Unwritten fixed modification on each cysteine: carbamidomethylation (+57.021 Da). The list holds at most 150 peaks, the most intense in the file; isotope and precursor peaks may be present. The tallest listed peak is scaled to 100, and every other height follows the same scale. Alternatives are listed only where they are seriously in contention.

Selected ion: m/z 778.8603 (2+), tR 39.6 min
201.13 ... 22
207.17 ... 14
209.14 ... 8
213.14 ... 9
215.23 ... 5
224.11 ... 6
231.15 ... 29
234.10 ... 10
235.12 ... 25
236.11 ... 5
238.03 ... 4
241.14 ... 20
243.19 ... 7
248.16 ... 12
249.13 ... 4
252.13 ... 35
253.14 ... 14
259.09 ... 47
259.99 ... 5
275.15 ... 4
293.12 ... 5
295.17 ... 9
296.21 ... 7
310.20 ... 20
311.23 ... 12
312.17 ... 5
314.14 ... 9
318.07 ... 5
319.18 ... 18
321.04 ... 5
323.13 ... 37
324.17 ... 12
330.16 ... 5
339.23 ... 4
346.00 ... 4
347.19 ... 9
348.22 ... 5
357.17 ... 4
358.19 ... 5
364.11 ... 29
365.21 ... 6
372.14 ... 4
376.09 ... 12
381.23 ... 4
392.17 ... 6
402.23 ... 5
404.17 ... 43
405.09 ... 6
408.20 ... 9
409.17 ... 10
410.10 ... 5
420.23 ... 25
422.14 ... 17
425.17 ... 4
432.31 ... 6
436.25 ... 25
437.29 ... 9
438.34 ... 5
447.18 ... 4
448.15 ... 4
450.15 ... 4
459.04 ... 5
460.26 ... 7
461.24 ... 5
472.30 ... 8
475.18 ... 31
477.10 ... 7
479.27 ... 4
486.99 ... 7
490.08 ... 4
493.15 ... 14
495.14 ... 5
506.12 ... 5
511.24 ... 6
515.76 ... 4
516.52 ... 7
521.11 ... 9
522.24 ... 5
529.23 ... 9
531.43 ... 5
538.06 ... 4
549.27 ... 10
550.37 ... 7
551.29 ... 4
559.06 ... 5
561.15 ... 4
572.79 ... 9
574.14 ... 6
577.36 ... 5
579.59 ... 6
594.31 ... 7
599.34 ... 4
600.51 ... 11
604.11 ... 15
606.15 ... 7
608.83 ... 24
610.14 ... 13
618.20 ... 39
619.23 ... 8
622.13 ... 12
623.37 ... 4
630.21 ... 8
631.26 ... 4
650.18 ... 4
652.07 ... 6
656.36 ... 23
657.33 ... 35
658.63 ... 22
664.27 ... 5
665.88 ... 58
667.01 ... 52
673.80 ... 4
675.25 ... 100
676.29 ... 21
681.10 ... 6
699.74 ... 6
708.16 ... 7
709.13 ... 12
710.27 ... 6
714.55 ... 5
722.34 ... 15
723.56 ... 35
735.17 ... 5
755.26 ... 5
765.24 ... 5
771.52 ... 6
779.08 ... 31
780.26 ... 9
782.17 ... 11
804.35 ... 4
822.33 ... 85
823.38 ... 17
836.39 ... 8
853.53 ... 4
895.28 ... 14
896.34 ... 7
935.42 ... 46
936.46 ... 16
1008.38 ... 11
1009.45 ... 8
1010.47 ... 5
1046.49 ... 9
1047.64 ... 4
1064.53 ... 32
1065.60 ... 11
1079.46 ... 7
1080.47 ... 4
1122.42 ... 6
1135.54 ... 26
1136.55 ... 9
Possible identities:
1) EEYAELFGPTTGDK - 99%
Modified residues: none
Chemical formula: C69H101N15O26
Calculated mass: 1555.7042 Da
Error: +1.2 ppm
Backbone bonds with an ion: 10 of 13
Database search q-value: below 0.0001
From protein: Urease subunit alpha (ureC, P77837)
Position in protein: 6-19
Organism: Bacillus subtilis
Measured neutral mass: 1555.706 Da
Fragment annotation: 319.18 = y3 | 420.23 = y4 | 521.11 = y5 | 618.20 = y6 | 675.25 = y7 | 822.33 = y8 | 935.42 = y9 | 1064.53 = y10 | 1135.54 = y11 | 259.09 = b2 | 422.14 = b3 | 493.15 = b4 | 622.13 = b5 | 804.35 = y8-H2O | 1046.49 = y10-H2O | 241.14 = b2-H2O | 404.17 = b3-H2O | 475.18 = b4-H2O | 604.11 = b5-H2O | 231.15 = a2 | 1008.38 = a9 | 405.09 = b3-H2O M+1 | 619.23 = y6 M+1 | 676.29 = y7 M+1 | 823.38 = y8 M+1 | 936.46 = y9 M+1 | 1047.64 = y10-H2O M+1 | 1065.60 = y10 M+1 | 1136.55 = y11 M+1

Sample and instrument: The origin of the sample is Bacillus subtilis subsp. subtilis NCIB 3610 = ATCC 6051 = DSM 10. Recorded for this sample: strain: NCIB 3610; material: pellicle biofilm cells; time: 28 h. enzyme=trypsin. Fragmentation was carried out by HCD. Fragment m/z values are accurate only to about 0.5.